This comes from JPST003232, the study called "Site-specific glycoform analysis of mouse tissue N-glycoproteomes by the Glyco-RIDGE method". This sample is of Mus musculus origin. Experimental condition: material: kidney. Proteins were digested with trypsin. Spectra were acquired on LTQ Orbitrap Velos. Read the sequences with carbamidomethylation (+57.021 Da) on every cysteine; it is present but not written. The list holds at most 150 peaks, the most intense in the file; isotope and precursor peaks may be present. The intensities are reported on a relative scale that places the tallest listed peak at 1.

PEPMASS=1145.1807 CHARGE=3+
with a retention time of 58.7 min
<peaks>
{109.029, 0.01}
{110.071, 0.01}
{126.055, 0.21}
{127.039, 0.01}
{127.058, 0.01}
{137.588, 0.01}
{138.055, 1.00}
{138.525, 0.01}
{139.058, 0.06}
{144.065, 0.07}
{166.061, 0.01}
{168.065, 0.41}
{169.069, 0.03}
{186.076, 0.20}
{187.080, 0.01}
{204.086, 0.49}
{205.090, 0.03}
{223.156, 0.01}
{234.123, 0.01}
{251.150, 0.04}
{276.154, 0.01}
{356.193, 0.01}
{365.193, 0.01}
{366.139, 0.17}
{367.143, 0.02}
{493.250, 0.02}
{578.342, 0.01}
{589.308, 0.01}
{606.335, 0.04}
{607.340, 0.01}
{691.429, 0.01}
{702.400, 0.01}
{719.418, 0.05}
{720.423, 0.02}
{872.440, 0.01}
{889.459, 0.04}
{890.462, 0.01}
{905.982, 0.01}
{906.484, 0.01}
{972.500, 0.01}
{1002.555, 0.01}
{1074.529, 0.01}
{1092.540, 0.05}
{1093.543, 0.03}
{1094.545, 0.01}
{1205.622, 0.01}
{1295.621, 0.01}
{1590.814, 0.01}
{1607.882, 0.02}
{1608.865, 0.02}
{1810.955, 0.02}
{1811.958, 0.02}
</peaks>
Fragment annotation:
* 889.459 = y8
* 251.150 = b2
* 365.193 = b3
* 493.250 = b4
* 606.335 = b5
* 719.418 = b6
* 578.342 = a5
* 138.055 = oxonium HexNAc fragment
* 144.065 = oxonium HexNAc fragment
* 168.065 = oxonium HexNAc-2H2O
* 186.076 = oxonium HexNAc-H2O
* 204.086 = oxonium HexNAc
* 366.139 = oxonium HexHexNAc
* 905.982 = Y1++
* 1607.882 = Y0
* 1810.955 = Y1
* 356.193 = internal-NQL
* 139.058 = oxonium HexNAc fragment isotope
* 169.069 = oxonium HexNAc-2H2O isotope
* 187.080 = oxonium HexNAc-H2O isotope
* 205.090 = oxonium HexNAc isotope
* 367.143 = oxonium HexHexNAc isotope
* 607.340 = b5 isotope
* 720.423 = b6 isotope
* 890.462 = y8 isotope
* 906.484 = Y1++ isotope
* 1811.958 = Y1 isotope
Best hit: LHNQLLPN[Glycan:HexNAc5Hex5]TTTVEK
ID confidence: 90%
Chemical formula: C140H233N25O73
Mass error: -2.5 ppm
Intensity explained: 86%
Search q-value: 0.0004
Protein's organism: Mus musculus